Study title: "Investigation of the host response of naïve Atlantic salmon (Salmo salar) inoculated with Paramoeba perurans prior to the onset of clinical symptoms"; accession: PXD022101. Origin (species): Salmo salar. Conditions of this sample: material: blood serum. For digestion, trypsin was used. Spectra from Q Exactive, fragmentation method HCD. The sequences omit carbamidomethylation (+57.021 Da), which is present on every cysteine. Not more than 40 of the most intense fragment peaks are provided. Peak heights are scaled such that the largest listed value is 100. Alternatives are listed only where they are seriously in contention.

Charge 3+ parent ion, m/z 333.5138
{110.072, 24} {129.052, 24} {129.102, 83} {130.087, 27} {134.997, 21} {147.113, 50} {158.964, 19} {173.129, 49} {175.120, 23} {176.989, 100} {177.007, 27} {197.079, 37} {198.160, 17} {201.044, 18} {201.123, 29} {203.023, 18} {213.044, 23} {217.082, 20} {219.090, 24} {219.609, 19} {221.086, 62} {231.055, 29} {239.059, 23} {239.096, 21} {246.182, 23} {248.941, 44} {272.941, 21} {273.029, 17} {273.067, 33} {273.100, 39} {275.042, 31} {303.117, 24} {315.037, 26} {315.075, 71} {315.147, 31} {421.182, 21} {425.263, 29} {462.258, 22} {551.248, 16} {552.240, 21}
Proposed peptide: KHGDVSEVK
Chance of being right: 90%
PTMs: none
Molecular formula: C42H71N13O15
Matched intensity: 21%
Cleavages seen: 4 of 8
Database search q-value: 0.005
From protein: Complement C3 isoform X1 (LOC106564830, A0A1S3L7F1)
Position in protein: 1511-1519
Order not shown by the fragments: K1-D4, S6-E7
Fragment matches: y1 at 147.113; y2 at 246.182; y4 at 462.258; b4^2 at 219.609; y1-H2O at 129.102; y1-NH3 at 130.087; b4-NH3 at 421.182; imm H at 110.072